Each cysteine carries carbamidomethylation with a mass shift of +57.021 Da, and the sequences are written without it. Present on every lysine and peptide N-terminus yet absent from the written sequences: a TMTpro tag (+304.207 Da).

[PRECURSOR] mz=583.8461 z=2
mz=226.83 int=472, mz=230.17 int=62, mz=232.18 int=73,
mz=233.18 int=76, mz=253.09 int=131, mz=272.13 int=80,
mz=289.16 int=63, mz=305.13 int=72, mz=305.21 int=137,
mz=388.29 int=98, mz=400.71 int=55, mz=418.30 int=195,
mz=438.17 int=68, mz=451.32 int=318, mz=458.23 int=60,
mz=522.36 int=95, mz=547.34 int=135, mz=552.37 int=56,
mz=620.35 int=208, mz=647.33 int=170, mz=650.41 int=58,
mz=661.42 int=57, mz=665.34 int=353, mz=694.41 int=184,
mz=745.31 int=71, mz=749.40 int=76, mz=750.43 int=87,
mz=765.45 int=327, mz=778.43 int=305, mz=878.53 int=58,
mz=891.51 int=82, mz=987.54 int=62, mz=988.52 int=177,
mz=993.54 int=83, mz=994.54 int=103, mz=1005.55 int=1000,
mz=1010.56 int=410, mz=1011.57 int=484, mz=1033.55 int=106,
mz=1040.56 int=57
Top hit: LEFAINR (0.99)
Modifications: only the fixed ones | Monoisotopic mass: 1165.6780 Da | Matched intensity: 22% | Cleavages seen: 5 of 6 | Protein match: Exodeoxyribonuclease 7 large subunit (xseA, Q6MR97) | Protein positions: 349-355 | Organism: Bdellovibrio bacteriovorus
Assignments:
y2-NH3: 272.13
y2: 289.16
intact tag: 305.21
b1: 418.30
b2: 547.34
y5: 620.35
b3: 694.41
y6: 749.40
b4: 765.45
b5: 878.53

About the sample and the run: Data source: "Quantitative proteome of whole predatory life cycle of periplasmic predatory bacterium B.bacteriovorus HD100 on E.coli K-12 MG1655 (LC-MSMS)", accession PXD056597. The origin of the sample is Bdellovibrio bacteriovorus HD100. Sample conditions: strain: HD100 and K-12 MG1655; material: cell pellet; genotype: wild type; medium: Ca/HEPES buffer. The protein sample was treated with trypsin for digestion. The instrument used was Orbitrap Fusion Lumos.